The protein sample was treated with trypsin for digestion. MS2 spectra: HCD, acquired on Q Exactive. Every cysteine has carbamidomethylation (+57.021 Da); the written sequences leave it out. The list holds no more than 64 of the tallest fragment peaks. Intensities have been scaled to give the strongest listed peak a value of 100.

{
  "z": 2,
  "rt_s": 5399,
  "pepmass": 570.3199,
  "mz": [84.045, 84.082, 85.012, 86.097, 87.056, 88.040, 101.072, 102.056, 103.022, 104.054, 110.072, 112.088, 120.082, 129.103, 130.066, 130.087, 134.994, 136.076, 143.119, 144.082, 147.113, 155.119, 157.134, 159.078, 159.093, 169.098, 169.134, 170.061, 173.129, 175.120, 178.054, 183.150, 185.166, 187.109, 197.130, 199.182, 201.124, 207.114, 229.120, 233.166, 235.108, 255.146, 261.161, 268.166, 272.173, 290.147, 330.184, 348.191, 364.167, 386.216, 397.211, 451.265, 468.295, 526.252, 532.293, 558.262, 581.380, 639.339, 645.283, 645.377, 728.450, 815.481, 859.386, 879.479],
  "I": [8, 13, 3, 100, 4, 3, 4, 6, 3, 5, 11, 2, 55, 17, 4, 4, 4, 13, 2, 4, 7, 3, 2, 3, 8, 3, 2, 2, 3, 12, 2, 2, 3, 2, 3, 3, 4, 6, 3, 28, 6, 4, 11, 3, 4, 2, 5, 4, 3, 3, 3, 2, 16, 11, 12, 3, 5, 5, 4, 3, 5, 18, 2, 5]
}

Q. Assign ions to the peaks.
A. 175.120 y1 | 532.293 y4 | 645.377 y5 | 879.479 y7 | 261.161 b2 | 348.191 b3 | 468.295 y4-CH4SO | 581.380 y5-CH4SO | 728.450 y6-CH4SO | 815.481 y7-CH4SO | 330.184 b3-H2O | 233.166 a2 | 207.114 internal FS-CO | 235.108 internal FS | 86.097 immonium L/I | 104.054 immonium M | 112.088 immonium R-NH3 | 120.082 immonium F

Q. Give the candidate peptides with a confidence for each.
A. LFSFLPLM(ox)R
How sure: 0.95

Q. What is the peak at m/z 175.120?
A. It is y1 at m/z 175.120: the last residue (R), charge 1+.

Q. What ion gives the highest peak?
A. The signal at m/z 86.097 corresponds to immonium L/I, namely the immonium ion of leucine or isoleucine.